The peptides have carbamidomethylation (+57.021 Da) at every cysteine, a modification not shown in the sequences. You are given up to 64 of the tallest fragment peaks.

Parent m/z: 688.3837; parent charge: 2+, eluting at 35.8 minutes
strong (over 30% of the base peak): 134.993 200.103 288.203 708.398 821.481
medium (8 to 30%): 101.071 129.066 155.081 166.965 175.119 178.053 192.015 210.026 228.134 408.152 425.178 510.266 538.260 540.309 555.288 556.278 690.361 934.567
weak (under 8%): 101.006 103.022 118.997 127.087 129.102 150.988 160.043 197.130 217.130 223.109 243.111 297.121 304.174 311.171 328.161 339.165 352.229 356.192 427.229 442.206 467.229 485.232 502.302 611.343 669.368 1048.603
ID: GAAQNIIPASTGAAK(+6)
Confidence in the match: 99%
Calculated monoisotopic mass: 1374.7563 Da | Share of listed intensity explained: 56% | Backbone bonds with an ion: 9 of 14 | Residues whose order the peaks leave open: G1-A2, S10-T11, G12-K15
Marked peaks:
  101.071 a2
  129.066 b2
  200.103 b3
  228.134 int. NI
  243.111 int. QN
  328.161 b4
  352.229 y4
  356.192 int. QNI
  425.178 b5-NH3
  427.229 int. AQNI
  442.206 b5
  485.232 int. PASTGA
  538.260 b6-NH3
  540.309 y6
  555.288 b6
  611.343 y7
  708.398 y8
  821.481 y9
  934.567 y10
  1048.603 y11

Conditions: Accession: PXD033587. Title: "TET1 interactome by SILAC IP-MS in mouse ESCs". This sample is of Mus musculus origin. Experimental condition: material: embryonic stem cells; silac mix: Tet1 FLAG IP (light) vs empty vector IP (heavy). Proteins were cut into peptides with trypsin. Acquisition: HCD on LTQ Orbitrap Velos.